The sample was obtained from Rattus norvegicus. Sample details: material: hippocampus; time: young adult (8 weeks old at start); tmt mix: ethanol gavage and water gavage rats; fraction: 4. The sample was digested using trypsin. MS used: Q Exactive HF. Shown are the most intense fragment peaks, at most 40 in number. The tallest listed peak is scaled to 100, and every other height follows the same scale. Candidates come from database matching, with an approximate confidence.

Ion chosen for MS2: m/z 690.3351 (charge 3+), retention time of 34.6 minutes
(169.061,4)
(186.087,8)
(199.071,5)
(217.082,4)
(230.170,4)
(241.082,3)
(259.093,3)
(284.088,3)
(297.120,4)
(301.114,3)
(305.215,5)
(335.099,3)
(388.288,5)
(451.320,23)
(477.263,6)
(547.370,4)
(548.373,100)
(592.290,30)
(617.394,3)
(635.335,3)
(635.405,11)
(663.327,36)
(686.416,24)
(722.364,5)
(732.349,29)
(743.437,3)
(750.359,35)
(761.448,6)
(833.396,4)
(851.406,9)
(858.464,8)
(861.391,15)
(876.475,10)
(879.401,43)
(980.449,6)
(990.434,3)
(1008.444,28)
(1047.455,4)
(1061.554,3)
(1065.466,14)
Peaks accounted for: y2 at 548.373, b6 at 879.401, b4 at 663.327, b5 at 750.359, b3 at 592.290, b5-H2O at 732.349, b7 at 1008.444, y1 at 451.320, b6-H2O at 861.391, b8 at 1065.466, y3 at 635.405, y6 at 876.475, a6 at 851.406, int(GQ) at 186.087, y6-H2O at 858.464, b2 at 477.263, a7 at 980.449, y5-H2O at 761.448, cleaved tag at 305.215, int(SE-H2O) at 199.071, a5 at 722.364, int(SE) at 217.082, b8-H2O at 1047.455, b7-H2O at 990.434, y3-H2O at 617.394, y8 at 1061.554, int(EE) at 259.093, int(EE-H2O) at 241.082, a4 at 635.335
Candidate: [TMTpro]-GDDASEEGQN[Ammonia-loss]GSSPK[TMTpro], 0.70 or something else, 0.30
Precursor neutral mass: 2067.983 Da